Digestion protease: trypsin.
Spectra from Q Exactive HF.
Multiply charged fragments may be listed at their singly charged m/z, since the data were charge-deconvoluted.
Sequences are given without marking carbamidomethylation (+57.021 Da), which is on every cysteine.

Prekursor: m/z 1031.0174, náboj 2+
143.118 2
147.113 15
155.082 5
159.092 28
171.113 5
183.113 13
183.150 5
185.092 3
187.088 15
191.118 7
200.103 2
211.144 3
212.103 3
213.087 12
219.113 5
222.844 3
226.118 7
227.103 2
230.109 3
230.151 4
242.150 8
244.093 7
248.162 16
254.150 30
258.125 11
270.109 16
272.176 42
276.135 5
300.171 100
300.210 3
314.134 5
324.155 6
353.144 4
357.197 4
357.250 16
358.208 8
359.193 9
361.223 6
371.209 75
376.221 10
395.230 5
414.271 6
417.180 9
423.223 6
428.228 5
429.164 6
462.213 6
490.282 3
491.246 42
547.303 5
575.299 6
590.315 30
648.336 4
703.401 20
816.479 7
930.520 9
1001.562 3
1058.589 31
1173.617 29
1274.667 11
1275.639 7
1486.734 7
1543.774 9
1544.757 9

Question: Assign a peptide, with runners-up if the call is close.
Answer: IWAFGPDTN[Deamidated]GANLLVDQTK
ID confidence: confident, 99%

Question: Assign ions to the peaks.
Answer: y1 = 147.11 | internal-GP = 155.08 | Imm-W = 159.09 | internal-PD-CO = 185.09 | internal-AF-CO = 191.12 | internal-PD = 213.09 | internal-AF = 219.11 | y2-H2O = 230.15 | internal-DQ = 244.09 | y2 = 248.16 | internal-WA = 258.13 | internal-GPD = 270.11 | a2 = 272.18 | internal-AFG = 276.14 | b2 = 300.17 | internal-PDT = 314.13 | y3-H2O = 358.21 | y3-NH3 = 359.19 | b3 = 371.21 | y3 = 376.22 | internal-FGPD = 417.18 | internal-PDTN[Deamidated] = 429.16 | internal-WAFG = 462.21 | y4 = 491.25 | a5 = 547.30 | b5 = 575.30 | y5 = 590.32 | y6 = 703.40 | y7 = 816.48 | y8 = 930.52 | y9 = 1001.56 | y10 = 1058.59 | y11 = 1173.62 | y12 = 1274.67 | y14 = 1486.73 | y15 = 1543.77

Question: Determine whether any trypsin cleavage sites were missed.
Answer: Count: 0.